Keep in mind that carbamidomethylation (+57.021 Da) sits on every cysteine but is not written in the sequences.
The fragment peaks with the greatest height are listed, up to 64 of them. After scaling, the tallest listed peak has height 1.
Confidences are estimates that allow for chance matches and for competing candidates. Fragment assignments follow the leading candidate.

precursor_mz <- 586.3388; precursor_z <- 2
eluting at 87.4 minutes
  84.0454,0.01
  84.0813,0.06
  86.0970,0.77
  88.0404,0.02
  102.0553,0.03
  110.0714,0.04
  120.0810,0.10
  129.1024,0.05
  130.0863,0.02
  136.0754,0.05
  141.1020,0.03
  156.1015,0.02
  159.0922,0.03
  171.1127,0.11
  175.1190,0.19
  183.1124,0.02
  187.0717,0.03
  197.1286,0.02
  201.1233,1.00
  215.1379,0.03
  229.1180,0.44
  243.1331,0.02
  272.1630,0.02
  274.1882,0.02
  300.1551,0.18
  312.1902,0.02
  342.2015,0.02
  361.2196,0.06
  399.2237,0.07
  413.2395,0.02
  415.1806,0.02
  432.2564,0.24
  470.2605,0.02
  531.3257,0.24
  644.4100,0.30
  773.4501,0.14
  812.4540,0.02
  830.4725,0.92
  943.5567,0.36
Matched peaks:
84.0454 → Imm-E-18
86.0970 → Imm-L/I
88.0404 → a1
102.0553 → Imm-E
171.1127 → internal IG
175.1190 → y1
187.0717 → internal GE
201.1233 → a2
215.1379 → internal EL-28
229.1180 → b2
243.1331 → internal EL
274.1882 → y2
300.1551 → internal IGE
342.2015 → b3
361.2196 → y3
399.2237 → b4
413.2395 → internal IIGE
432.2564 → y4
531.3257 → y5
644.4100 → y6
773.4501 → y7
830.4725 → y8
943.5567 → y9
Rank 1: DIIGELVASVR [99%]
Formula: C51H90N14O17 | Theoretical neutral mass: 1170.6608 Da | Error: +1.9 ppm | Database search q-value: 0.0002 | Protein: alpha-L-fucosidase (DPMN_120771, A0A9D4GP93) | Position in protein: 153-163

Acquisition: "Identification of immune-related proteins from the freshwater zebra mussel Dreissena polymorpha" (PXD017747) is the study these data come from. The analysed material came from Dreissena polymorpha. For digestion, trypsin was used. For these measurements the instrument was Q Exactive HF.